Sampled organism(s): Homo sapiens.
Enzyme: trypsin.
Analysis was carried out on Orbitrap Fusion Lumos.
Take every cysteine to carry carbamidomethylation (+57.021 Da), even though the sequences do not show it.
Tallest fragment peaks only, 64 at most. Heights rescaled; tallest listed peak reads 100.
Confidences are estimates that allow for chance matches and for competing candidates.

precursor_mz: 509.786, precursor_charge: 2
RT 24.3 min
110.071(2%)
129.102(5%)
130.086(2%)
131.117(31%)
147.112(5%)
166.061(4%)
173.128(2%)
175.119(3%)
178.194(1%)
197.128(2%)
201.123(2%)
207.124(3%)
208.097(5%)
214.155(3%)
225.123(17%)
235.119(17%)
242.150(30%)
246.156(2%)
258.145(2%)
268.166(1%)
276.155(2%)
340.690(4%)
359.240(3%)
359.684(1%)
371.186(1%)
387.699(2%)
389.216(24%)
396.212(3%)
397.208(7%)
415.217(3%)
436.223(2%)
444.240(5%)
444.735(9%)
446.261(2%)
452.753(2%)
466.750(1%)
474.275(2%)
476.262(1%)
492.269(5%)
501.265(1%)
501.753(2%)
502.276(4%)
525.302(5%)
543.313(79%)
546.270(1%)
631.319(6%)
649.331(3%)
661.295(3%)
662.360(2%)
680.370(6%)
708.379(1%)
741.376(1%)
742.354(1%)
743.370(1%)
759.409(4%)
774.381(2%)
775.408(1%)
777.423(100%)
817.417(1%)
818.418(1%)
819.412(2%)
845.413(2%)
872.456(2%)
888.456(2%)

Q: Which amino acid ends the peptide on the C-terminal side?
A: The residue is lysine (K).

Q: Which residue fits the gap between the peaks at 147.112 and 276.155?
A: The step is 129.043; glutamate (E) has residue mass 129.043 and matches it.

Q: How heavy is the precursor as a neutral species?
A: Neutral mass: 1017.557 Da; formula: (m/z − 1.00728) × 2.

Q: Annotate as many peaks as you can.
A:
110.07 → immonium H
129.10 → y1-H2O
130.09 → y1-NH3
147.11 → y1
207.12 → int(PH-CO)
214.16 → a2
225.12 → b2-NH3
235.12 → int(PH)
242.15 → b2
258.15 → y2-H2O
268.17 → int(PGL)
276.16 → y2
340.69 → y6 2+
389.22 → y7 2+
397.21 → int(PGLE)
444.24 → y8-H2O 2+
444.74 → y8-NH3 2+
446.26 → y4
476.26 → b4
502.28 → int(PHPGL)
525.30 → y5-H2O
543.31 → y5
631.32 → int(PHPGLE)
662.36 → y6-H2O
680.37 → y6
759.41 → y7-H2O
777.42 → y7
872.46 → b8
888.46 → y8-NH3

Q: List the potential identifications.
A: LQPHPGLEK (0.99)